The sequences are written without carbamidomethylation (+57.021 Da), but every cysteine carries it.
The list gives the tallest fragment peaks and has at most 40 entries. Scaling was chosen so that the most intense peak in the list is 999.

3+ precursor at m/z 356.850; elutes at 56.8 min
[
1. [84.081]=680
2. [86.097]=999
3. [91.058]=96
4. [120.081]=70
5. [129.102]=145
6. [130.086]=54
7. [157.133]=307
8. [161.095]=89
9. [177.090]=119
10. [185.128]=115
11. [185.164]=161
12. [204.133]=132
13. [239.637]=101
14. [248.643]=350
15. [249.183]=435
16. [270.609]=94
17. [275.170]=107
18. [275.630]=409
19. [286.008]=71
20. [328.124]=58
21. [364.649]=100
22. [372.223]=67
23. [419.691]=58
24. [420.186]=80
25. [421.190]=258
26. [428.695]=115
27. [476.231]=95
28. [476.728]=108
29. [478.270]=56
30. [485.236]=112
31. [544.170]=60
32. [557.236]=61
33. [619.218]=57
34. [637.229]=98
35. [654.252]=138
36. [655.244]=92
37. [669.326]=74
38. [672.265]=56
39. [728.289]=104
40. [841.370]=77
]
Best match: VLAIDFPAGK with a calcium ion in place of two protons (+37.947 Da); the site is not settled, probability 0.90
Protein match: Uncharacterized protein (NITMOv2_1768, A0A0K2GB67) | Position in protein: 73-82 | Neutral mass: 1067.528 Da
Explained peaks:
imm. K-NH3 84.081
imm. L/I 86.097
imm. F 120.081
y1-H2O 129.102
y1-NH3 130.086
a2 185.164
y2 204.133
y3 275.170
y6-NH3++ 328.124
y4 372.223
y8-H2O++ 419.691
y8-NH3++ 420.186
y8++ 428.695
y9-H2O++ 476.231
y9-NH3++ 476.728
y9++ 485.236
y6-H2O 654.252
y6 672.265

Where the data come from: Sample: Nitrospira moscoviensis. Soluble proteins: bead/sonication lysis, TCA precipitation, urea, DTT/IAM, trypsin, high pH RP fractionation (8 fractions). Membranes: French press, ultracentrifugation, DDM solubilisation, LysC/trypsin/chymotrypsin digests, Oasis HLB. Nano-LC DDA on Q Exactive Plus, duplicate injections. Enzyme: trypsin.